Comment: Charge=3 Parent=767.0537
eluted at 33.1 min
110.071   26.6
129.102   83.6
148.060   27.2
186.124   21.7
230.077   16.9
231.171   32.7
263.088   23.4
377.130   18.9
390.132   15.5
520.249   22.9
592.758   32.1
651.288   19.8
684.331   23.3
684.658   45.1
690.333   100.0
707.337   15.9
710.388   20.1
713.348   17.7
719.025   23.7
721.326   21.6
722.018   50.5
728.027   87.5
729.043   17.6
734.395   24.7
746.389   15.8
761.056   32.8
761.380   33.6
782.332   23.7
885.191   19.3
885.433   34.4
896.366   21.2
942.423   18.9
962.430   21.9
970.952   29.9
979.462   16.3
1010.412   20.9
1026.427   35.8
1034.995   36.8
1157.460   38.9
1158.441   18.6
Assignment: (pyro)-QYDSTHGKFHGTVKAENGKLV
Confidence: 0.90
Also possible: none found
Modified residues: cyclisation to pyroglutamate on the N-terminus | Elemental formula: C102H155N29O32 | Calculated monoisotopic mass: 2298.1393 Da | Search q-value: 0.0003 | Observed mass: 2298.139 Da | Order not fixed by the main ion series: Q1-D3, S4-H10, G11-V13, K14-N17, L20-V21
Peaks accounted for:
110.071   26.6 = Imm-H
129.102   83.6 = none
148.060   27.2 = none
186.124   21.7 = none
230.077   16.9 = none
231.171   32.7 = y2
263.088   23.4 = none
377.130   18.9 = none
390.132   15.5 = b3
520.249   22.9 = none
592.758   32.1 = b10++
651.288   19.8 = none
684.331   23.3 = none
684.658   45.1 = none
690.333   100.0 = none
707.337   15.9 = none
710.388   20.1 = none
713.348   17.7 = none
719.025   23.7 = none
721.326   21.6 = b13++
722.018   50.5 = none
728.027   87.5 = none
729.043   17.6 = none
734.395   24.7 = none
746.389   15.8 = none
761.056   32.8 = prec-H2O+++
761.380   33.6 = prec-NH3+++
782.332   23.7 = none
885.191   19.3 = none
885.433   34.4 = none
896.366   21.2 = none
942.423   18.9 = b17++
962.430   21.9 = b18-NH3++
970.952   29.9 = b18++
979.462   16.3 = none
1010.412   20.9 = none
1026.427   35.8 = none
1034.995   36.8 = b19++
1157.460   38.9 = none
1158.441   18.6 = none

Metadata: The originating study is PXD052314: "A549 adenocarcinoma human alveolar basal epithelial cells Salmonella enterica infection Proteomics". Species in the dataset: Escherichia coli and Homo sapiens. The sample: strain: A549; material: cells. These are peptides measured without any protease digest. Fragmentation: HCD; instrument: Orbitrap Exploris 480.